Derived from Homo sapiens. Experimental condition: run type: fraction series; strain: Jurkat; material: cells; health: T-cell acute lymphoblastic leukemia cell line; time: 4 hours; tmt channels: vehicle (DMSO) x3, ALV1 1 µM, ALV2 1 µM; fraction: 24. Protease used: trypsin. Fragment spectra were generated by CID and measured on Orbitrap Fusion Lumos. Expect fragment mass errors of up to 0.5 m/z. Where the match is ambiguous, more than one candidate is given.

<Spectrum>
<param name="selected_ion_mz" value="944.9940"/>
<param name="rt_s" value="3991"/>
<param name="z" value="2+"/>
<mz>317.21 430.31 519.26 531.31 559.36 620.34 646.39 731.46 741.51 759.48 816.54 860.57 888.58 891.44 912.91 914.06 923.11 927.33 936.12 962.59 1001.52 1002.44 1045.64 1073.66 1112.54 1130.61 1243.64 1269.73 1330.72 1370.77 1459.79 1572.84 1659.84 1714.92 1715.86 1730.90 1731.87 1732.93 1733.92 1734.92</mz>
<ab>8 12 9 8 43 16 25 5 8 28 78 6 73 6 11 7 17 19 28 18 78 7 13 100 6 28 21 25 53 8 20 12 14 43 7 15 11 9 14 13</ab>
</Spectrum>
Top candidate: (+229.16)-SLESLEGQPVTTQDR, probability 0.99
Theoretical neutral mass: 1887.9741 Da
Precursor mass error: -0.3 ppm
Share of listed intensity explained: 83%
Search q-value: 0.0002
Organism: Homo sapiens
Neutral mass: 1887.973 Da
Stretches of unproven order: G7-Q8, P9-V10, T12-D14
Peak labels:
519.26	y4
620.34	y5
816.54	y7
1001.52	y9
1130.61	y10
1243.64	y11
1330.72	y12
1459.79	y13
1572.84	y14
317.21	b1
430.31	b2
559.36	b3
646.39	b4
759.48	b5
888.58	b6
1073.66	b8
1269.73	b10
1370.77	b11
1714.92	b14
1112.54	y10-H2O
741.51	b5-H2O
531.31	a3
731.46	a5
860.57	a6
1045.64	a8
936.12	parent-H2O^2
1002.44	y9+i
1715.86	b14+i